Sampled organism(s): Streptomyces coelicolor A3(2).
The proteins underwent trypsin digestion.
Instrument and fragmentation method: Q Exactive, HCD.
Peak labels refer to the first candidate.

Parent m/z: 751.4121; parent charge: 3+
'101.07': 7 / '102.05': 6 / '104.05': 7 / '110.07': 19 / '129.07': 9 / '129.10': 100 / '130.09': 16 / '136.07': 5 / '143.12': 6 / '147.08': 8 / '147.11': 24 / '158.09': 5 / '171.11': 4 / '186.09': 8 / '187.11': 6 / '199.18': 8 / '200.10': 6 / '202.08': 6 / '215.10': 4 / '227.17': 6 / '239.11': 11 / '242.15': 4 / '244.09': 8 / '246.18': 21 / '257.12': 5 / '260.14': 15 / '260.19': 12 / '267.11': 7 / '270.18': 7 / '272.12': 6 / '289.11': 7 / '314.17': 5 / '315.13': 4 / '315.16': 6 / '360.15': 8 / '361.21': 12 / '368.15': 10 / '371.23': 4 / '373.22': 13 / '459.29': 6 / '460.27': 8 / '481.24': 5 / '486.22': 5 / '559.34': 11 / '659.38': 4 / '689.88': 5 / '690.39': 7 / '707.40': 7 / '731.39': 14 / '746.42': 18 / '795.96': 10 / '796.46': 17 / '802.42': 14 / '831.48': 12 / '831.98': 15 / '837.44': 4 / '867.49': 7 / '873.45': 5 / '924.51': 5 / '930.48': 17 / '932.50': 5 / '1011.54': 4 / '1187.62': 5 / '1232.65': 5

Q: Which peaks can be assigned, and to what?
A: 147.11 [y1 +K] | 246.18 [y2 +V] | 361.21 [y3 +D] | 460.27 [y4 +V] | 559.34 [y5 +V] | 731.39 [y7 +GD] | 802.42 [y8 +A] | 873.45 [y9 +A] | 930.48 [y10 +G] | 1187.62 [y13 +SGL] | 260.14 [b2 +MK] | 373.22 [b3 +I] | 690.39 [b13++] | 129.10 [y1-H2O] | 130.09 [y1-NH3] | 200.10 [internal-GAA] | 242.15 [internal-LGA] | 244.09 [internal-AGD] | 257.12 [internal-GAAG] | 272.12 [internal-GDV] | 314.17 [internal-DVV] | 315.13 [internal-AAGD] | 315.16 [internal-SGLG] | 368.15 [internal-THE] | 481.24 [internal-LTHE] | 102.05 [immonium E] | 104.05 [immonium M] | 110.07 [immonium H]

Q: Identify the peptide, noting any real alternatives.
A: MKIILTHEVSGLGAAGDVVDVK [99%]

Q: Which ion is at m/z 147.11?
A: The ion observed at m/z 147.11 is y1. It represents the last residue (K), charge 1+.

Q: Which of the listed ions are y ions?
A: y1, y2, y3, y4, y5, y7, y8, y9, y10 and y13.